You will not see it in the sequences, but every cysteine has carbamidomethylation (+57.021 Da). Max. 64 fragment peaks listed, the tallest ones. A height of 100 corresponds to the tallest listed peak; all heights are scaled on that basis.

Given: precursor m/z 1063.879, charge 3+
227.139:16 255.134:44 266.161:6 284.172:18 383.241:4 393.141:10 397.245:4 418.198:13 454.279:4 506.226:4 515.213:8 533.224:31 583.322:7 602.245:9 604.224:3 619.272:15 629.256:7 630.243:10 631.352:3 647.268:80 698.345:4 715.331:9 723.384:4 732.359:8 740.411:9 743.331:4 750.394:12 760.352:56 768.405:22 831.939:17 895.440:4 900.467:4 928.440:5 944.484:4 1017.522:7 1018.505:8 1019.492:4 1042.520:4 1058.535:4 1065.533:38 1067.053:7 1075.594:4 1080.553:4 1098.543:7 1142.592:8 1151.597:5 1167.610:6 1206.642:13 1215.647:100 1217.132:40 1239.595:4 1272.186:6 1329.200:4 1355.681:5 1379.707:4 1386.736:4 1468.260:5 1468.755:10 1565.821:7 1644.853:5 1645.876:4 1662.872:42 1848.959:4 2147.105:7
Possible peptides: {"(+26)-LDYDNIPTVVFSHPPIGTVGLTEDEAVHK": "75%"}
Explained peaks:
227.139 16 a_2
255.134 44 b_2
266.161 6 y_2-H2O
284.172 18 y_2
383.241 4 y_3
393.141 10 internal YDN
397.245 4 internal PTVV
418.198 13 b_3
454.279 4 y_4
506.226 4 internal YDNI
515.213 8 b_4-H2O
533.224 31 b_4
583.322 7 y_5
602.245 9 n/a
604.224 3 n/a
619.272 15 a_5
629.256 7 b_5-H2O
630.243 10 b_5-NH3
631.352 3 n/a
647.268 80 b_5
698.345 4 y_6
715.331 9 n/a
723.384 4 n/a
732.359 8 a_6
740.411 9 n/a
743.331 4 b_6-NH3
750.394 12 n/a
760.352 56 b_6
768.405 22 n/a
831.939 17 y_16 2+
895.440 4 n/a
900.467 4 y_17 2+
928.440 5 y_8
944.484 4 n/a
1017.522 7 y_19 2+
1018.505 8 n/a
1019.492 4 n/a
1042.520 4 n/a
1058.535 4 y_20-NH3 2+
1065.533 38 n/a
1067.053 7 y_20 2+
1075.594 4 n/a
1080.553 4 n/a
1098.543 7 y_10
1142.592 8 n/a
1151.597 5 n/a
1167.610 6 n/a
1206.642 13 y_23-H2O 2+
1215.647 100 y_23 2+
1217.132 40 n/a
1239.595 4 n/a
1272.186 6 y_24 2+
1329.200 4 y_25 2+
1355.681 5 y_13
1379.707 4 n/a
1386.736 4 n/a
1468.260 5 n/a
1468.755 10 y_14
1565.821 7 y_15
1644.853 5 y_16-H2O
1645.876 4 n/a
1662.872 42 y_16
1848.959 4 n/a
2147.105 7 n/a

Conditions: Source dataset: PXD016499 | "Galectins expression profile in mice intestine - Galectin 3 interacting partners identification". The material is from Mus musculus. Sample conditions: strain: C57BL/6; material: jejunum enterocytes. The digestion used trypsin. Fragmentation was carried out by HCD.